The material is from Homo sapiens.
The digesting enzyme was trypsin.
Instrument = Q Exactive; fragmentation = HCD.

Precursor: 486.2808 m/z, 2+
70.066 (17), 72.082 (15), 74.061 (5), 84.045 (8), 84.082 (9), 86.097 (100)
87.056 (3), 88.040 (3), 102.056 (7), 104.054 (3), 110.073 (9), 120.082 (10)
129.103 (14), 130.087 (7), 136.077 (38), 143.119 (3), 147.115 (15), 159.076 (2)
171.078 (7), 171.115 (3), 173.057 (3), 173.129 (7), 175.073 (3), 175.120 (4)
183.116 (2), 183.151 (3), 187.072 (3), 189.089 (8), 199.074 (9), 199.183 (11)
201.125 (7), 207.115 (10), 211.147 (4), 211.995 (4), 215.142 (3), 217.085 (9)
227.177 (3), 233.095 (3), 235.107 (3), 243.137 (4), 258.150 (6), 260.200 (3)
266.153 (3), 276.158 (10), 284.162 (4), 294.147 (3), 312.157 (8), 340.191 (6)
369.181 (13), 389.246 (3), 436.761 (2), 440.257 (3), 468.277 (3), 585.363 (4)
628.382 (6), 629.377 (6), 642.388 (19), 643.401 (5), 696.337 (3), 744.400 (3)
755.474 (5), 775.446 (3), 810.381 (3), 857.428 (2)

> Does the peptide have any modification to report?
None.

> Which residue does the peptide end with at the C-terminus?
Lysine, i.e. K.

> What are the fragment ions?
{"y1 +K": 147.12, "y2 +E": 276.16, "y3 +L": 389.25, "y5 +VP": 585.36, "y6 +G": 642.39, "y7 +I": 755.47, "b2 +ES": 217.09, "y1-H2O": 129.10, "y1-NH3": 130.09, "y2-H2O": 258.15, "b2-H2O": 199.07, "b3-H2O": 312.16, "b4-H2O": 369.18, "a1": 102.06, "a2": 189.09, "internal IG-CO": 143.12, "internal IG": 171.12, "internal SI-CO": 173.13, "internal SI-H2O": 183.12, "internal PL-CO": 183.15, "internal SI": 201.13, "internal PL": 211.15, "internal LE-CO": 215.14, "internal LE": 243.14, "internal PLE": 340.19, "immonium P": 70.07, "immonium V": 72.08, "immonium E-H2O": 84.05, "immonium K-NH3": 84.08, "immonium L/I": 86.10}

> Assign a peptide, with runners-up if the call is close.
ESIGVPLEK
Assignment confidence: confident, 99%

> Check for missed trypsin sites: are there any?
No missed cleavages.

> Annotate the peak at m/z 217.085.
It is b2 at m/z 217.085: the first 2 residues (ES), charge 1+.

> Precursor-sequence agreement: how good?
The theoretical m/z is 486.2740, which gives an error of +13.9 ppm.

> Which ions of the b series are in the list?
b2.